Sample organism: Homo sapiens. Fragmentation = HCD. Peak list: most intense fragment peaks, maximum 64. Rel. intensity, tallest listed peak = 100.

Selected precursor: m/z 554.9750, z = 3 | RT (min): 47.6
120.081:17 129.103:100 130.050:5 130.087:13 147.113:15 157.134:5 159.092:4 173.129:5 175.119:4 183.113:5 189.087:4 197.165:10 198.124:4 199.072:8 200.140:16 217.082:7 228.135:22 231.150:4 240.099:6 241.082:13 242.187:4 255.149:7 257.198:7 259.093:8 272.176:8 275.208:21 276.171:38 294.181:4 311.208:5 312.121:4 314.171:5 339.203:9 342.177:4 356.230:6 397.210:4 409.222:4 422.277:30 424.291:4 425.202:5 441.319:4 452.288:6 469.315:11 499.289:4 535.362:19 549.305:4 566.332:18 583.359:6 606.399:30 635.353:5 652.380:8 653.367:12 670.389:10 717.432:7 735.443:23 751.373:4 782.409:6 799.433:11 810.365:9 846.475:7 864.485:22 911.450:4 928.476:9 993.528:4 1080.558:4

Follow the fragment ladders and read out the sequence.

Precursor m/z = 554.9750, charge = 3+, neutral mass = 1661.903 Da.

y ions read from the C-terminal end; the starting point is water plus a proton (19.018):
y1 147.113: +128.095 = K
y2 275.208: +128.095 = K
y3 422.277: +147.069 = F
y4 535.362: +113.085 = L/I
y5 606.399: +71.037 = A
y6 735.443: +129.044 = E
y7 864.485: +129.042 = E
y8 993.528: +129.043 = E
y9 1080.558: +87.030 = S
Last y ion to whole peptide (MH+): 582.35 = a gap of unknown composition

b-ion series, N-terminus onward, starting at 1.007 (a proton):
b2 242.187: +241.180 = a gap that may be K + L/I (this step gives no order)
b3 356.230: +114.043 = N
b4 469.315: +113.085 = L/I
b5 583.359: +114.044 = N
b6 670.389: +87.030 = S
b7 799.433: +129.044 = E
b8 928.476: +129.043 = E

So far the sequence reads [gap 241.180]NLNSEEEALFKK, with masses in place of the unread parts. Leu and Ile weigh the same, so both are written L.

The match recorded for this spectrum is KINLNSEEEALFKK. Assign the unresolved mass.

KI weighs 241.179, for the gap of 241.180.
Whole peptide: calculated 1661.899 Da, measured 1661.903.

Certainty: near certain, 99%
Fragment ions:
120.081 immonium F
129.103 y1-H2O
130.087 y1-NH3
147.113 y1
189.087 SE-CO internal
199.072 SE-H2O internal
200.140 IN-CO internal
217.082 SE internal
228.135 IN internal
241.082 EE-H2O internal
242.187 b2
257.198 y2-H2O
259.093 EE internal
275.208 y2
276.171 FK internal
314.171 EAL internal
339.203 b3-NH3
342.177 NLN internal
356.230 b3
422.277 y3
441.319 a4
452.288 b4-NH3
469.315 b4
535.362 y4
549.305 prec-NH3 3+
566.332 b5-NH3
583.359 b5
606.399 y5
652.380 b6-H2O
653.367 b6-NH3
670.389 b6
717.432 y6-H2O
735.443 y6
782.409 b7-NH3
799.433 b7
846.475 y7-H2O
864.485 y7
911.450 b8-NH3
928.476 b8
993.528 y8
1080.558 y9